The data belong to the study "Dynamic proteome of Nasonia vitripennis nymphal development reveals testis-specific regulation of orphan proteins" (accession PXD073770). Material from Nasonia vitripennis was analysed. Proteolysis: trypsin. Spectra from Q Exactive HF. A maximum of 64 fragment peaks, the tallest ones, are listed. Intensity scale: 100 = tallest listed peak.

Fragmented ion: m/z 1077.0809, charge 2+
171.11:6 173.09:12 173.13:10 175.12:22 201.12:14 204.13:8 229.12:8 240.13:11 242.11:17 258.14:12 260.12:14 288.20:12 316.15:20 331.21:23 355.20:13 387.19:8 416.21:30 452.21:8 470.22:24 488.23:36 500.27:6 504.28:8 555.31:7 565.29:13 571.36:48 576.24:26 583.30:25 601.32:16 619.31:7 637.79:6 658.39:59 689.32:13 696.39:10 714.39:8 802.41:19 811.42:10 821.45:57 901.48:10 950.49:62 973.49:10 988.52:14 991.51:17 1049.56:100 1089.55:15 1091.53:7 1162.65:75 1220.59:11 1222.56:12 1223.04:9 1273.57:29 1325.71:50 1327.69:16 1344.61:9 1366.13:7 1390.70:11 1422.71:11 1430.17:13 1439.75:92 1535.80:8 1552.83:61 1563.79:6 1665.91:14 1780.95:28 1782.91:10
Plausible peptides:
1) TASIDILNYIVEYSPSVIR | secure, 99%
Modified residues: none
Calculated mass: 2152.1416 Da
Explained intensity: 71%
Backbone bonds with an ion: 15 of 18
From protein: WH1 domain-containing protein (100116286, A0A7M7HCE1)
Location: 381-399
Organism: Nasonia vitripennis
Observed mass: 2152.147 Da
Annotated peaks:
171.11 6 ?
173.09 12 b2
173.13 10 SI-CO internal
175.12 22 y1
201.12 14 SI internal
204.13 8 ?
229.12 8 ID internal
240.13 11 ?
242.11 17 b3-H2O
258.14 12 ?
260.12 14 b3
288.20 12 y2
316.15 20 SID internal
331.21 23 ?
355.20 13 b4-H2O
387.19 8 ASID internal
416.21 30 ?
452.21 8 ?
470.22 24 b5-H2O
488.23 36 b5
500.27 6 ?
504.28 8 ILNY internal
555.31 7 ?
565.29 13 ?
571.36 48 y5
576.24 26 ?
583.30 25 b6-H2O
601.32 16 b6
619.31 7 ?
637.79 6 ?
658.39 59 y6
689.32 13 ?
696.39 10 b7-H2O
714.39 8 ?
802.41 19 ?
811.42 10 b8-NH3
821.45 57 y7
901.48 10 ?
950.49 62 y8
973.49 10 b9-H2O
988.52 14 ?
991.51 17 b9
1049.56 100 y9
1089.55 15 ?
1091.53 7 ?
1162.65 75 y10
1220.59 11 ?
1222.56 12 ?
1223.04 9 ?
1273.57 29 ?
1325.71 50 y11
1327.69 16 ?
1344.61 9 ?
1366.13 7 ?
1390.70 11 ?
1422.71 11 ?
1430.17 13 ?
1439.75 92 y12
1535.80 8 y13-NH3
1552.83 61 y13
1563.79 6 ?
1665.91 14 y14
1780.95 28 y15
1782.91 10 ?
Further peaks fit a co-eluting peptide: NYDGDVQSDSVAQGFGSLGLMTSVLLC(cam)PDGK (3+), giving y2 204.13, y4 416.21, y5 576.24, y6 689.32, y7 802.41, y8 901.48, y9 988.52, y10 1089.55, y13 1390.70